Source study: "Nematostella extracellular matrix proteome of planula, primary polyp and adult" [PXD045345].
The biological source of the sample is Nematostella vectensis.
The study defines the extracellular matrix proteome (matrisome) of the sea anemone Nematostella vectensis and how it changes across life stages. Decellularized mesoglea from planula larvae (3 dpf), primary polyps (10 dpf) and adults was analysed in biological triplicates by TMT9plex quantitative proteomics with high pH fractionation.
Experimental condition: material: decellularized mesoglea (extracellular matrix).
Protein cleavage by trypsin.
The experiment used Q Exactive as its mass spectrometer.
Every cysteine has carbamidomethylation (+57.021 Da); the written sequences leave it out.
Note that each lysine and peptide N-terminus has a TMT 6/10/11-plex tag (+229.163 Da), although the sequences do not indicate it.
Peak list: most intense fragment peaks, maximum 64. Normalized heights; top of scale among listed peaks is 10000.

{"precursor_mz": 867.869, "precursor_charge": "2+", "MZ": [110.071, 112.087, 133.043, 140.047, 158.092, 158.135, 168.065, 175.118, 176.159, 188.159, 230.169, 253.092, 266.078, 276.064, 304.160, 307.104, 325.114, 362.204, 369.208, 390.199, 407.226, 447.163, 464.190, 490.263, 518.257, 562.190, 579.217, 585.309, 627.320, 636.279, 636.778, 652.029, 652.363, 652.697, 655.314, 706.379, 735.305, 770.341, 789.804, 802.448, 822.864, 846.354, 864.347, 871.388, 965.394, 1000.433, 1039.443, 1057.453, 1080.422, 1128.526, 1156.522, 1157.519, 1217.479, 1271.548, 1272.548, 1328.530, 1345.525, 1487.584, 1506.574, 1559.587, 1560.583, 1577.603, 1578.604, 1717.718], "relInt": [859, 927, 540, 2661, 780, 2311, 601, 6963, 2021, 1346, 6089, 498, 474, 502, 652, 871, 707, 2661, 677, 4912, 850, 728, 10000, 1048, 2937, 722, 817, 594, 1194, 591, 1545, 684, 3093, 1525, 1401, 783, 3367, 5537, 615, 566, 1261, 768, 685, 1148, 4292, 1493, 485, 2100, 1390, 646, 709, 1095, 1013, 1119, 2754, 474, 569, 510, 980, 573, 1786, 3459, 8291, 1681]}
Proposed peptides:
1) CQHDTEGVDCER (0.99)
PTMs: only the fixed ones
Calculated monoisotopic mass: 1733.7300 Da
Intensity explained: 60%
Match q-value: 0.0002
From protein: Laminin subunit gamma-1 (NEMVEDRAFT_v1g119462, A7SIF3)
Protein positions: 289-300
Organism: Nematostella vectensis
Precursor neutral mass: 1733.723 Da
Labelled peaks:
464.190 y3
175.118 y1
230.169 whole tag
770.341 b4
390.199 b1
965.394 y8
735.305 y6
518.257 b2
362.204 a1
1057.453 b7
1000.433 b6
655.314 b3
1080.422 y9
627.320 a3
871.388 b5
1271.548 b9
490.263 a2
1217.479 y10
112.087 R-NH3 immonium
110.071 H immonium
579.217 y4
158.092 y1-NH3
447.163 y3-NH3
562.190 y4-NH3
1156.522 b8
864.347 y7
304.160 y2
1128.526 a8
636.279 b9^2
133.043 C(cam) immonium
276.064 internal-DC
253.092 internal-HD
1039.443 b7-H2O